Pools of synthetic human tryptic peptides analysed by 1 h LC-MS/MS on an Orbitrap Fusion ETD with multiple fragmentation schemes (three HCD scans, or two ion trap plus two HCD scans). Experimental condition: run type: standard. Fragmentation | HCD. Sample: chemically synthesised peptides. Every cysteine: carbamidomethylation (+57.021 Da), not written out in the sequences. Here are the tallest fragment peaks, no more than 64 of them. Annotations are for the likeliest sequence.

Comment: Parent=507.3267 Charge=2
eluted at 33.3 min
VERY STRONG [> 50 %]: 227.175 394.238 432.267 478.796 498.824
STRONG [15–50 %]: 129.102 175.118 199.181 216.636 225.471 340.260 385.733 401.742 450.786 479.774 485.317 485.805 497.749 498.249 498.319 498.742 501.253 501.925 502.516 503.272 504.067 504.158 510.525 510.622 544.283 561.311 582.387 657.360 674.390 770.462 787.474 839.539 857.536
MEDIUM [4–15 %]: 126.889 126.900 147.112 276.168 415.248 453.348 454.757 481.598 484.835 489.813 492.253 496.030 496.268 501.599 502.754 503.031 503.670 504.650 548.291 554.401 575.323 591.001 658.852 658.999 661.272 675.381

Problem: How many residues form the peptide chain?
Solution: Residue count: 8.

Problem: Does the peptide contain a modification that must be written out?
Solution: No modifications to list.

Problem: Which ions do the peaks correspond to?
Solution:
mz,ion
432.267,y3
394.238,y6^2+
227.175,b2
498.319,parent-H2O^2+
770.462,y6-NH3
199.181,a2
582.387,b5
175.118,y1
839.539,b7
340.260,b3
450.786,y7^2+
787.474,y6
657.360,y5-NH3
544.283,y4-NH3
561.311,y4
385.733,y6-NH3^2+
674.390,y5
453.348,b4
276.168,y2
415.248,y3-NH3

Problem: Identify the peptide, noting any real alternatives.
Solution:
#1 LLLLERTR: 99%